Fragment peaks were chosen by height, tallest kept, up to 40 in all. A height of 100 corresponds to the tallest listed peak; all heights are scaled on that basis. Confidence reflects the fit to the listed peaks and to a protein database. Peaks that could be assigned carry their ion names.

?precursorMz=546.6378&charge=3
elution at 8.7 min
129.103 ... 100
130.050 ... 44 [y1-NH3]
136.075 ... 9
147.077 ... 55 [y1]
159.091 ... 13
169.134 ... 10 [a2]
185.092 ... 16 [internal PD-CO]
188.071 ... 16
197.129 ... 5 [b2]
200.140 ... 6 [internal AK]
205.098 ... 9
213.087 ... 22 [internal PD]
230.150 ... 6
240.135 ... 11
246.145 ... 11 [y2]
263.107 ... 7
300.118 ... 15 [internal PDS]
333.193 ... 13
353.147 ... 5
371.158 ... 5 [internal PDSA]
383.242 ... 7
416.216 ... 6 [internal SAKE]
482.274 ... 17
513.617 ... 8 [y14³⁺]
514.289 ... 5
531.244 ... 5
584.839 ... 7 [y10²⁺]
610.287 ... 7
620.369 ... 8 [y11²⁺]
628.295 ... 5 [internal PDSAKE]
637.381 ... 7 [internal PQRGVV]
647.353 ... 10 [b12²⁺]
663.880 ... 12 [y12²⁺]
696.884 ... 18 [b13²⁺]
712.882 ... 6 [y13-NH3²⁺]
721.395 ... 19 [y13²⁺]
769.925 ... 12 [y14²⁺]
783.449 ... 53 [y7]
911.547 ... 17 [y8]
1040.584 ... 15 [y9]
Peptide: VPDSAKEKPQRGVVQ
Confidence in the match: very high, 99%
Monoisotopic mass: 1636.8897 Da; Precursor mass error: +1.2 ppm; Explained intensity: 63%; Bonds covered: 11 of 14; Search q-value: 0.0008; Protein match: Co-chaperonin GroES (groS, A0A0K2GAU8); Protein's organism: Nitrospira moscoviensis; Measured neutral mass: 1636.892 Da

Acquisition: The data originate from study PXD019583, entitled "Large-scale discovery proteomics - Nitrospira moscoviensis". Sample origin: Nitrospira moscoviensis. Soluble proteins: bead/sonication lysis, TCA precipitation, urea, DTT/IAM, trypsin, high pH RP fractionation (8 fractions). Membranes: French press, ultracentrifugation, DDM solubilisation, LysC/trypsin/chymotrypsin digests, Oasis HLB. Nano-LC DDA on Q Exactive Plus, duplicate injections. Experimental condition: strain: M-1; genome: NZ_CP011801.1; material: cells; medium: NOB mineral salts medium with nitrite; setting: membrane bioreactor, steady state; extract: membrane protein fraction (DDM solubilised). The peptides come from proteins digested with chymotrypsin.